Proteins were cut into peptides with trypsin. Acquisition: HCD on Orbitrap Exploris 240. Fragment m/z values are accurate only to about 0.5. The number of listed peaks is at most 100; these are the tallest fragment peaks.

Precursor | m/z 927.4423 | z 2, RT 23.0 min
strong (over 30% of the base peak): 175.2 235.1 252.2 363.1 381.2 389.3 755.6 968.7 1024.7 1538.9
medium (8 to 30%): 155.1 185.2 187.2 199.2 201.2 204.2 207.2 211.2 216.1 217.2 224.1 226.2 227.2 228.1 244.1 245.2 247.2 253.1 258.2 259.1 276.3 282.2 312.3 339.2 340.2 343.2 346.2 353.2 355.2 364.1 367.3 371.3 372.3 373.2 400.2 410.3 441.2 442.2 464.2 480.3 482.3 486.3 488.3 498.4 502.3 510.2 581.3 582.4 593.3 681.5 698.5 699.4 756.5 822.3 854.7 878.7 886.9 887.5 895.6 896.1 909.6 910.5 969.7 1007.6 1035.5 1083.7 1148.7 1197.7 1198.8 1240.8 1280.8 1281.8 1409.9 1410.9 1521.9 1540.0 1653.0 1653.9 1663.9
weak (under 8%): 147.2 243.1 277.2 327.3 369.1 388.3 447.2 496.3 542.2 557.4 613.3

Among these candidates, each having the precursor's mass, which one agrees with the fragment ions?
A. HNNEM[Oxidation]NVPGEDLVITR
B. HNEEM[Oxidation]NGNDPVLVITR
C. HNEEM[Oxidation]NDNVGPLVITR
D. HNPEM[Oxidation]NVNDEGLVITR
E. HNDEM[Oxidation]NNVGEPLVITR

C. b and y ion matches: 6 for A, 10 for B, 14 for C, 5 for D and 8 for E.

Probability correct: 0.99
Annotation:
ion	m/z
y1	175.2
a2	224.1
b2-NH3	235.1
b2	252.2
y2	276.3
a3	353.2
b3-H2O	363.1
y3-H2O	371.3
b3	381.2
y3	389.3
a4	482.3
y4	488.3
b4	510.2
y6-NH3	681.5
y6	698.5
y6 13C	699.4
y7	755.6
y7 13C	756.5
y8	854.7
y9	968.7
y9 13C	969.7
y10	1083.7
y11	1197.7
y11 13C	1198.8